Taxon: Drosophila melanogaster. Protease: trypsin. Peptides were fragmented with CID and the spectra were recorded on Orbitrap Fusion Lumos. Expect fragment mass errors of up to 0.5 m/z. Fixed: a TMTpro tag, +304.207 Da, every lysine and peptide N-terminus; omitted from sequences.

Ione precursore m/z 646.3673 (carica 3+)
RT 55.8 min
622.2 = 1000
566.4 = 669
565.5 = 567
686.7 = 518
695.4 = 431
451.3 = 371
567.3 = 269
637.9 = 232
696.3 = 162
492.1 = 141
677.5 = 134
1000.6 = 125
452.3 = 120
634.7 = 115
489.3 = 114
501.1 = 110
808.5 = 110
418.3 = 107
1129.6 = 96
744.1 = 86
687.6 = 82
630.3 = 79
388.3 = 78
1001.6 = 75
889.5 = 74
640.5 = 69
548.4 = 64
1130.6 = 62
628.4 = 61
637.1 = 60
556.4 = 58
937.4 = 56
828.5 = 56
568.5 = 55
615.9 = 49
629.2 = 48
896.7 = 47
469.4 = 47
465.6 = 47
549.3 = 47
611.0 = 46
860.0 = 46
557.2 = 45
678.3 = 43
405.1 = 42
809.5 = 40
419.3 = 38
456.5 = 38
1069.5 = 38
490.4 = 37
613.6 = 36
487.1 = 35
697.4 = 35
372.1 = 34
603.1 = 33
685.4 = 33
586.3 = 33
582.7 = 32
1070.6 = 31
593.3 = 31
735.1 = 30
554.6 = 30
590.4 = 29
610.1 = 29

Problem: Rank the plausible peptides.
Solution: IAPNQTAELEDK (prob. 99%)

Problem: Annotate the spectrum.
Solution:
b1: 418.3
b1 13C: 419.3
y1: 451.3
y1 13C: 452.3
b2: 489.3
b2 13C: 490.4
b7^2: 501.1
b8^2: 565.5
y2: 566.4
y2 13C: 567.3
b9^2: 622.2
b10-H2O^2 or y3-H2O: 677.5
b10^2: 686.7
y3: 695.4
y3 13C: 696.3
b11^2: 744.1
y4: 808.5
y4 13C: 809.5
b5: 828.5
y5: 937.4
b7: 1000.6
b7 13C: 1001.6
b8: 1129.6
b8 13C: 1130.6

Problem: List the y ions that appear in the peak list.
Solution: y1, y2, y3, y4 and y5.

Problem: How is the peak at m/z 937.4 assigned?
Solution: At m/z 937.4 the ion is y5, which denotes the last 5 residues (ELEDK), charge 1+.

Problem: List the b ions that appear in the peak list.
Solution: b1, b2, b5, b7, b8, b9, b10 and b11.